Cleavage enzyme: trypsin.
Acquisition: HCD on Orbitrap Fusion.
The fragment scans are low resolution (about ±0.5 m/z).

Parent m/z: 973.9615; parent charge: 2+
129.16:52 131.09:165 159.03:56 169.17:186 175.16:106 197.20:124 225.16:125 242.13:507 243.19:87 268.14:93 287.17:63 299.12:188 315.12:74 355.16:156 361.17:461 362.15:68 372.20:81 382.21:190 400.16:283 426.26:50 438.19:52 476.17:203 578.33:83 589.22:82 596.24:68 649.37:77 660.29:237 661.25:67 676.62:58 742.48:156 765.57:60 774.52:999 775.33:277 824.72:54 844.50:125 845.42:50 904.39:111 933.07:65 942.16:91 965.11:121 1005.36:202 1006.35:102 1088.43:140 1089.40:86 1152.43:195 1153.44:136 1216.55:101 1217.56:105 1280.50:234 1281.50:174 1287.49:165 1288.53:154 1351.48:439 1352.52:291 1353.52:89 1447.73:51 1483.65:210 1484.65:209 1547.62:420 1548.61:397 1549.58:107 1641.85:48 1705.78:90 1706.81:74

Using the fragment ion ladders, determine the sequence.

For precursor m/z 973.9615 and charge 2+: neutral mass 1945.908 Da.

The y ladder begins at 19.018 (water plus a proton) and is read from the C-terminus:
y1 175.16: +156.14 = R
y? 361.17: +186.01 = a gap, perhaps W, or A + D, or E + G, or S + V
y? 476.17: +115.00 = D
y? 589.22: +113.05 = L/I
y? 660.29: +71.07 = A
y? 775.33: +115.04 = D
y? 904.39: +129.06 = E
y? 1005.36: +100.97 = T
y? 1152.43: +147.07 = maybe F, or M(+15.99)
y? 1280.50: +128.07 = K/Q
y? 1351.48: +70.98 = A
y? 1547.62: +196.14 = a gap, perhaps P + V
y? 1705.78: +158.16 = a gap, perhaps A + S, or G + T
From: last y ion; to: whole peptide (MH+); difference: 241.14 = a gap, perhaps K/Q + L/I

b ladder (N-terminus first), start = proton (1.007):
b2 242.13: +241.12 = a gap, perhaps K/Q + L/I
b3 299.12: +56.99 = G
b4 400.16: +101.04 = T
b6 596.24: +196.08 = a gap, perhaps P + V
b? 1287.49: +691.25 = an unresolved gap

That gives <gap 241.12>GT<gap 196.08>A(K/Q)<gap 147.07>TEDALD<gap 186.01>R; these steps do not settle the rest. Mass does not tell L from I, so L stands for either.

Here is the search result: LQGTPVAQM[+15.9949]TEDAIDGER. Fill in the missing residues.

LQ accounts for the 241.12 gap (calc. 241.143).
PV accounts for the 196.08 gap (calc. 196.121).
M[+15.9949] accounts for the 147.07 gap (calc. 147.035).
GE accounts for the 186.01 gap (calc. 186.064).
Peptide mass: 1945.905 Da (calculated).

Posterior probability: 99%
Assigned peaks: 175.16 y1, 225.16 b2-NH3, 242.13 b2, 287.17 y2-NH3, 299.12 b3, 361.17 y3, 362.15 y3+i, 372.20 a4, 382.21 b4-H2O, 400.16 b4, 476.17 y4, 578.33 b6-H2O, 589.22 y5, 596.24 b6, 649.37 b7-H2O, 660.29 y6, 661.25 y6+i, 774.52 y14(2+), 775.33 y7, 824.72 y15(2+), 844.50 y16-H2O(2+), 904.39 y8, 965.11 parent-H2O(2+), 1005.36 y9, 1006.35 y9+i, 1152.43 y10, 1153.44 y10+i, 1280.50 y11, 1281.50 y11+i, 1287.49 b12, 1288.53 b12+i, 1351.48 y12, 1352.52 y12+i, 1547.62 y14, 1548.61 y14+i, 1705.78 y16, 1706.81 y16+i